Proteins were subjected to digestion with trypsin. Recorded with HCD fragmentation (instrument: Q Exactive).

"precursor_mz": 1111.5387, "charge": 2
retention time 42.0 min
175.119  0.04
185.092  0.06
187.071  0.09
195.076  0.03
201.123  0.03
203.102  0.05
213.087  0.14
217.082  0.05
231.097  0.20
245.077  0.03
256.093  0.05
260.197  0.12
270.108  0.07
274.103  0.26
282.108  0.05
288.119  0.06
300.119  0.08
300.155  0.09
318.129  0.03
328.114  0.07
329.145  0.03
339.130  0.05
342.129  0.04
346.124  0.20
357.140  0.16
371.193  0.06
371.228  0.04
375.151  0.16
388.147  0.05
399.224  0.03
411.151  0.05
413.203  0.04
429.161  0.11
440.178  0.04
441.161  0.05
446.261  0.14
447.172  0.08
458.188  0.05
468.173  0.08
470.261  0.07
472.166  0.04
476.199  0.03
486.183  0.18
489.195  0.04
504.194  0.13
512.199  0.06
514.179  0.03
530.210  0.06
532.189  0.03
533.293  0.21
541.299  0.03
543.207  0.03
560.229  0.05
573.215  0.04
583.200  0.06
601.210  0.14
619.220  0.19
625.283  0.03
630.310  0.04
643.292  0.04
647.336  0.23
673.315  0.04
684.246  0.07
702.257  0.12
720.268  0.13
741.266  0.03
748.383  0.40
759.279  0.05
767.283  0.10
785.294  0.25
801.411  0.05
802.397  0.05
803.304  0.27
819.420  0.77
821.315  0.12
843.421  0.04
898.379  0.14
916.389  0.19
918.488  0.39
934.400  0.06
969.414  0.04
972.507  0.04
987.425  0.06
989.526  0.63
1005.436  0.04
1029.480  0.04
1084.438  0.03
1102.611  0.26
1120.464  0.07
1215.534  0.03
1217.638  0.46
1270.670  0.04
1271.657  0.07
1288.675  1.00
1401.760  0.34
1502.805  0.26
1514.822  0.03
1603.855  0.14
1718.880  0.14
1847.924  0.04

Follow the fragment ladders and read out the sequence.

Neutral mass 2221.063 Da (precursor m/z 1111.5387, 2+).

y ions in order from the C-terminus, measured from water plus a proton (19.018):
y2 260.197: +241.179 = a gap that could be K + L/I
y ion 446.261: +186.064 = a gap that could be W, or A + D, or E + G
y ion 533.293: +87.032 = S
y ion 647.336: +114.043 = N
y ion 748.383: +101.047 = T
y ion 819.420: +71.037 = A
y ion 918.488: +99.068 = V
y ion 989.526: +71.038 = A
y ion 1102.611: +113.085 = L/I
y ion 1217.638: +115.027 = D
y ion 1288.675: +71.037 = A
y ion 1401.760: +113.085 = L/I
y ion 1502.805: +101.045 = T
y ion 1603.855: +101.050 = T
y ion 1718.880: +115.025 = D
y ion 1847.924: +129.044 = E
The whole peptide (MH+) lies 374.15 above the last y ion, matching an open gap

b ladder (N-terminus first), start = proton (1.007):
b ion 274.103: +273.096 = a gap that could be C(+57.02) + L/I, or S + W
b ion 375.151: +101.048 = T
b ion 504.194: +129.043 = E
b ion 619.220: +115.026 = D
b ion 720.268: +101.048 = T
b ion 821.315: +101.047 = T
b ion 934.400: +113.085 = L/I
b ion 1005.436: +71.036 = A
b ion 1120.464: +115.028 = D

What the steps support is {273.096}TEDTTLADLAVATNS{186.064}{241.179}; they leave the rest open. Each L may be isoleucine.

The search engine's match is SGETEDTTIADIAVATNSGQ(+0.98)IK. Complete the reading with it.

SGE weighs 273.096, for the gap of 273.096.
GQ(+0.98) weighs 186.064, for the gap of 186.064.
IK weighs 241.179, for the gap of 241.179.
Its calculated mass is 2221.060 Da, and the precursor gives 2221.063.

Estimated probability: 95%
Assignments: 260.197 -> y2, 446.261 -> y4, 533.293 -> y5, 647.336 -> y6, 748.383 -> y7, 819.420 -> y8, 918.488 -> y9, 989.526 -> y10, 1102.611 -> y11, 1217.638 -> y12, 1288.675 -> y13, 1401.760 -> y14, 1502.805 -> y15, 1603.855 -> y16, 1718.880 -> y17, 1847.924 -> y18, 274.103 -> b3, 375.151 -> b4, 504.194 -> b5, 619.220 -> b6, 720.268 -> b7, 821.315 -> b8, 934.400 -> b9, 1005.436 -> b10, 1120.464 -> b11, 371.228 -> y3-H2O, 630.310 -> y6-NH3, 801.411 -> y8-H2O, 802.397 -> y8-NH3, 972.507 -> y10-NH3, 1270.670 -> y13-H2O, 1271.657 -> y13-NH3, 256.093 -> b3-H2O, 357.140 -> b4-H2O, 486.183 -> b5-H2O, 601.210 -> b6-H2O, 702.257 -> b7-H2O, 803.304 -> b8-H2O, 916.389 -> b9-H2O, 987.425 -> b10-H2O, 1215.534 -> b12-H2O, 476.199 -> a5, 185.092 -> int(TT-H2O), 187.071 -> int(GE), 203.102 -> int(TT), 213.087 -> int(ET-H2O), 217.082 -> int(DT), 231.097 -> int(ET), 245.077 -> int(ED), 270.108 -> int(GET-H2O), 288.119 -> int(GET), 300.119 -> int(DTT-H2O), 300.155 -> int(IAD), 318.129 -> int(DTT), 328.114 -> int(TED-H2O), 346.124 -> int(TED), 371.193 -> int(ADIA), 388.147 -> int(NSGQ(+0.98)), 399.224 -> int(DIAV), 447.172 -> int(TEDT)